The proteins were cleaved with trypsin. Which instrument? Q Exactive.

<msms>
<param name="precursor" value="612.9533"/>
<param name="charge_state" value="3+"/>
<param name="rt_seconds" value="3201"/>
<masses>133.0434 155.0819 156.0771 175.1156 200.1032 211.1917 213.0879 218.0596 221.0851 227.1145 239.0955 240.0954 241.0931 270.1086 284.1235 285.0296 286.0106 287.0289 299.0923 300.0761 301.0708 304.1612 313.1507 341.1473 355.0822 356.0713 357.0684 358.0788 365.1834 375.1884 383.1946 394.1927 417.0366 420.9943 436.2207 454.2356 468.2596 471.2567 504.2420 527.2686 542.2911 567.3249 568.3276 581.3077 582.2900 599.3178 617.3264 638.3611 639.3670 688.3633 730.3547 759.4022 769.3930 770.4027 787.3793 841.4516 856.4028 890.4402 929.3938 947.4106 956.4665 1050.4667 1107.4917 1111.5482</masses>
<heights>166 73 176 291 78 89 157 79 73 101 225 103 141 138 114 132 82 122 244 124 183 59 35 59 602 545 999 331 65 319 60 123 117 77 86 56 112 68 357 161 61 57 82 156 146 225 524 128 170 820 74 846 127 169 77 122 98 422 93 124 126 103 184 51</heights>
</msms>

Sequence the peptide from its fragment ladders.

Precursor neutral mass is 1835.838 Da (m/z 612.9533, charge state 3+).

y ladder as read from the C-terminus, with water plus a proton (19.018) as the base:
y1 175.1156: +156.0978 = R
y2 304.1612: +129.0456 = E
y4 504.2420: +200.0808 = a gap that may be A + E (this step gives no order)
y5 617.3264: +113.0844 = L/I
y6 688.3633: +71.0369 = A
y7 759.4022: +71.0389 = A
y8 890.4402: +131.0380 = M
y9 1050.4667: +160.0265 = C(+57.02)
y10 1107.4917: +57.0250 = G
From the last y ion to the intact peptide (MH+): 729.35 = residues not identified by this step

From the N-terminus, the b series, with one proton (1.007) as its origin:
b2 200.1032: +199.0959 = a gap that may be A + Q (this step gives no order)
b 471.2567: +271.1535 = residues not identified by this step
b 542.2911: +71.0344 = A
b 599.3178: +57.0267 = G
b 730.3547: +131.0369 = M
b 787.3793: +57.0246 = G
b 947.4106: +160.0313 = C(+57.02)

What the steps support is (199.0959 Da)(271.1535 Da)AGMGC(+57.02)MAAL(200.0808 Da)ER; they leave the rest open. L stands for leucine or isoleucine, which have the same mass.

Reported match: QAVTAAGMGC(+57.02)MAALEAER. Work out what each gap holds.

199.0959 Da is QA, whose residues add up to 199.096.
271.1535 Da is VTA, whose residues add up to 271.153.
200.0808 Da is EA, whose residues add up to 200.080.
The peptide's calculated mass is 1835.833 Da.

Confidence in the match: very high, 99%
Labelled peaks: 133.04 is imm C(cam), 175.12 is y1, 200.10 is b2, 304.16 is y2, 383.19 is b4-NH3, 454.24 is b5-NH3, 471.26 is b5, 504.24 is y4, 542.29 is b6, 581.31 is b7-H2O, 582.29 is b7-NH3, 599.32 is b7, 617.33 is y5, 688.36 is y6, 730.35 is b8, 759.40 is y7, 787.38 is b9, 890.44 is y8, 929.39 is b10-H2O, 947.41 is b10, 1050.47 is y9, 1107.49 is y10